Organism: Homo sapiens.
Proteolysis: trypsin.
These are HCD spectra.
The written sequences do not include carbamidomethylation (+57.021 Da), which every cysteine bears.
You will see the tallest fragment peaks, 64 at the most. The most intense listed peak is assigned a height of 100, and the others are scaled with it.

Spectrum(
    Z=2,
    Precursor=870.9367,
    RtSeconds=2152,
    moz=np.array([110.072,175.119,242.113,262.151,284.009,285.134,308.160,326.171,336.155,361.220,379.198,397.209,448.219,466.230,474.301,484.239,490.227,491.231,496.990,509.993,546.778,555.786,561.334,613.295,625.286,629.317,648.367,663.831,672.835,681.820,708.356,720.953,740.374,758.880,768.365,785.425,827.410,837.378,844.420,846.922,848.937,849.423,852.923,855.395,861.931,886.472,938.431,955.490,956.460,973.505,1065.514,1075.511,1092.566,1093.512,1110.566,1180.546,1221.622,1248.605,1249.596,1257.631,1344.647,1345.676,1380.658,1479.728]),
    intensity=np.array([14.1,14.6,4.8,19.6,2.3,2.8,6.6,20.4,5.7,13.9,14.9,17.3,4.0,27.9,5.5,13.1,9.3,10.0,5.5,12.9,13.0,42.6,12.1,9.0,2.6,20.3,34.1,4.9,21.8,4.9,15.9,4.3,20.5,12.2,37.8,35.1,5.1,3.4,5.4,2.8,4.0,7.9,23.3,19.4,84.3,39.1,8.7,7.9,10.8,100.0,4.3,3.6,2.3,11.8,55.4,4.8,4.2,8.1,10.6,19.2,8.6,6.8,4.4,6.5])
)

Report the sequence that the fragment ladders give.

The precursor sits at m/z 870.9367 with charge 2+, so the neutral mass is 1739.859 Da.

y fragments, read from the C-terminus, starting with one water and one proton (19.018):
y1 175.119: +156.101 = R
y2 262.151: +87.032 = S
y3 361.220: +99.069 = V
y4 474.301: +113.081 = L/I
y5 561.334: +87.033 = S
y6 648.367: +87.033 = S
y7 785.425: +137.058 = H
y8 886.472: +101.047 = T
y9 973.505: +87.033 = S
y10 1110.566: +137.061 = H
y11 1257.631: +147.065 = F
Spacing between the final y ion and MH+: 483.24 = a stretch that the mass alone does not identify

b ions: N-terminus first, starting mass one proton (1.007):
b? 326.171: +325.164 = a stretch that the mass alone does not identify
b? 397.209: +71.038 = A
b? 484.239: +87.030 = S
b? 768.365: +284.126 = perhaps F + H (order unknown)
b? 855.395: +87.030 = S
b? 1093.512: +238.117 = perhaps H + T (order unknown)
b? 1180.546: +87.034 = S
b? 1380.658: +200.112 = perhaps L/I + S, or T + V (order unknown)
b? 1479.728: +99.070 = V
Last b -> MH+ - H2O (whole peptide): 243.13 = perhaps D + K, or R + S (order unknown)

What the steps support is [325.164 Da]ASFHSTHSSLVSR; they leave the rest open. L is written for L/I.

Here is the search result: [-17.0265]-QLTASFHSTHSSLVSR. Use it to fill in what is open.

Gap 325.164 -> [-17.0265]-QLT (325.164)
Whole peptide: calculated 1739.859 Da, measured 1739.859.

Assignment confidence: 99%
Peak identities: {"110.072": "imm(H)", "175.119": "y1", "262.151": "y2", "285.134": "int(FH)", "308.160": "b3-H2O", "326.171": "b3", "361.220": "y3", "379.198": "b4-H2O", "397.209": "b4", "466.230": "b5-H2O", "474.301": "y4", "484.239": "b5", "546.778": "y10-H2O++", "555.786": "y10++", "561.334": "y5", "613.295": "b6-H2O", "625.286": "b12-H2O++", "629.317": "y11++", "648.367": "y6", "663.831": "y12-H2O++", "672.835": "y12++", "681.820": "b13-H2O++", "708.356": "y13++", "740.374": "a7", "758.880": "y14++", "768.365": "b7", "785.425": "y7", "855.395": "b8", "861.931": "precursor-H2O++", "886.472": "y8", "938.431": "b9-H2O", "955.490": "y9-H2O", "973.505": "y9", "1065.514": "a10", "1092.566": "y10-H2O", "1093.512": "b10", "1110.566": "y10", "1180.546": "b11", "1257.631": "y11", "1380.658": "b13", "1479.728": "b14"}